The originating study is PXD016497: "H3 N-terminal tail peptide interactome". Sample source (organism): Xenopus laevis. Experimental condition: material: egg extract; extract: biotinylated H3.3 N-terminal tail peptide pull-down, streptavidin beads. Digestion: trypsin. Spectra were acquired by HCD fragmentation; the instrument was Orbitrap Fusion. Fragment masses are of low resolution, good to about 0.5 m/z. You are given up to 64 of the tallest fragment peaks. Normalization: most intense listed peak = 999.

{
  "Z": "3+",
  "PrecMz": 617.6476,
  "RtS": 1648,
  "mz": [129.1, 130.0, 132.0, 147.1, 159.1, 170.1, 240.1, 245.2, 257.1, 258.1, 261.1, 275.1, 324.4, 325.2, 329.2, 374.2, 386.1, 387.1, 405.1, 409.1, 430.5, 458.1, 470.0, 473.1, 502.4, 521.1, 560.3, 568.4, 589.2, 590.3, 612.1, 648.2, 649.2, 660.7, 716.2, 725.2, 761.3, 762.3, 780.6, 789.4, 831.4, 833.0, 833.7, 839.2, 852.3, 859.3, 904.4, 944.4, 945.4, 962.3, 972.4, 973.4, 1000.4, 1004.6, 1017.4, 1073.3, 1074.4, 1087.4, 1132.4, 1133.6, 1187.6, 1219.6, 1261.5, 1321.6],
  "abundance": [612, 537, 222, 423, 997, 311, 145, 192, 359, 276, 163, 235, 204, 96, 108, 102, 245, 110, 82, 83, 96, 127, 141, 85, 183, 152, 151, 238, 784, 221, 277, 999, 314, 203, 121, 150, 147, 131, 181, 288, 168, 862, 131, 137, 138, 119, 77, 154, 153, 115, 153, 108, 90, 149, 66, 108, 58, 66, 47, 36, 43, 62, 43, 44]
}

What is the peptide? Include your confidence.
WSEQTSKDKLPFEQK
Confidence: 0.99

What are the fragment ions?
147.1 [y1], 275.1 [y2], 648.2 [y5], 761.3 [y6], 1004.6 [y8], 1132.4 [y9], 1219.6 [y10], 660.7 [y11++], 725.2 [y12++], 833.0 [y14++], 962.3 [b8], 129.1 [y1-H2O], 257.1 [y2-H2O], 944.4 [b8-H2O], 789.4 [y13++ or b13++], 159.1 [imm W], 649.2 [y5 13C]

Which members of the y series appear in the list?
y1, y2, y5, y6, y8, y9, y10, y11, y12 and y14.

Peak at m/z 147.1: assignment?
At m/z 147.1 the ion is y1, which denotes the last residue (K), charge 1+.

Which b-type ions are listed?
b8.

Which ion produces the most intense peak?
m/z 648.2 is identified as y5, representing the last 5 residues (PFEQK), charge 1+.